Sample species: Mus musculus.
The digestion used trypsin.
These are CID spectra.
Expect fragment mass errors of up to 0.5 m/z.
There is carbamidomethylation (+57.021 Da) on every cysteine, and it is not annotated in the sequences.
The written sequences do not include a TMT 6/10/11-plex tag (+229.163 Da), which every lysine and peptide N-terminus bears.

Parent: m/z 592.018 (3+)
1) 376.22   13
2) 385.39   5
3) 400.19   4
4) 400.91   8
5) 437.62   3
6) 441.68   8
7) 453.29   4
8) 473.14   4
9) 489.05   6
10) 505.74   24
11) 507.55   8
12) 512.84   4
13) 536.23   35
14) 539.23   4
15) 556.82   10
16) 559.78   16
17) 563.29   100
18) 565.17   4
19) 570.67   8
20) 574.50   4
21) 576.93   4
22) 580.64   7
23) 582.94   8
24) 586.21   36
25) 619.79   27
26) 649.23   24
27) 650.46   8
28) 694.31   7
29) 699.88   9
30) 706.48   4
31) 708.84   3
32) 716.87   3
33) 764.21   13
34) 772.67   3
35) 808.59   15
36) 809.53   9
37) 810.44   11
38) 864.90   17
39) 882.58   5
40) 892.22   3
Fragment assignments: 376.22 (y1); 385.39 (b5++); 441.68 (b6++); 505.74 (b7++); 536.23 (y2); 559.78 (y7++); 563.29 (b8++); 586.21 (p-H2O+++); 619.79 (b9++); 649.23 (y3); 699.88 (b10++); 764.21 (y4); 882.58 (b6)
Shortlist:
1) NR[Dimethyl]GALLQDICK [80%]
2) something else [20%]